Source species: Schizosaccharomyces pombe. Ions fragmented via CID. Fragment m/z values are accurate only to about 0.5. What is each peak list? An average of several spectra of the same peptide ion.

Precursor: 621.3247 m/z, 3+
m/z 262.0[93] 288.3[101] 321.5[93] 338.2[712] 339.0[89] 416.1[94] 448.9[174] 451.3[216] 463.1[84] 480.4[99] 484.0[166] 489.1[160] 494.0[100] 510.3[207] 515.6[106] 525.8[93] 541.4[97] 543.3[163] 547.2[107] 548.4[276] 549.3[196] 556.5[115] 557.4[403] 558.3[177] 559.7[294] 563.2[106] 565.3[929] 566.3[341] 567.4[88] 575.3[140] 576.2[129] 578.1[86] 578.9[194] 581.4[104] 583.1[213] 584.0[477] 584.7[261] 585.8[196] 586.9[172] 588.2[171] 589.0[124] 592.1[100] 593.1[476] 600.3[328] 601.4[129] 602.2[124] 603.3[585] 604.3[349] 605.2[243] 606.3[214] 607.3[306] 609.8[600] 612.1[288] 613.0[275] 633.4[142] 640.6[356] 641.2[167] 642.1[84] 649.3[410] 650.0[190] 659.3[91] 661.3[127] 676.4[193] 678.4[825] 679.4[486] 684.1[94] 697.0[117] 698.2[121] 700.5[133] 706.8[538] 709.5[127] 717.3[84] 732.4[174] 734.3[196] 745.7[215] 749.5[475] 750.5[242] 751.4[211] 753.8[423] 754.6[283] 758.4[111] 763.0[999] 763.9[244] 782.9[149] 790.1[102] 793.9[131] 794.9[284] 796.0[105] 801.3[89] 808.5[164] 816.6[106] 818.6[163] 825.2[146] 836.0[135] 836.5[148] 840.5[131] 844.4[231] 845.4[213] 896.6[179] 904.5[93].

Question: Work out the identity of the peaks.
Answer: 763.0 is b13^2, 565.3 is y4, 678.4 is y5, 338.2 is y2, 706.8 is b12^2, 593.1 is b10^2, 749.5 is y6, 649.3 is b11^2, 557.4 is b9^2, 566.3 is y4+i, 750.5 is y6+i, 844.4 is b14^2, 451.3 is y3, 896.6 is y7, 448.9 is y7^2, 732.4 is y6-NH3, 556.5 is y9^2

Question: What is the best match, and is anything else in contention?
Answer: DKFNVFTNFALNLYR
Confidence: very high

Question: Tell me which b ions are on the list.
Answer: b9, b10, b11, b12, b13 and b14.

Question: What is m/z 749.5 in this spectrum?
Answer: Peak at m/z 749.5, assigned y6: the last 6 residues (ALNLYR), charge 1+.

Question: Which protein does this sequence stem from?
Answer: Vacuolar basic amino acid transporter vsb1 (vsb1, Q09764), residues 944 to 958.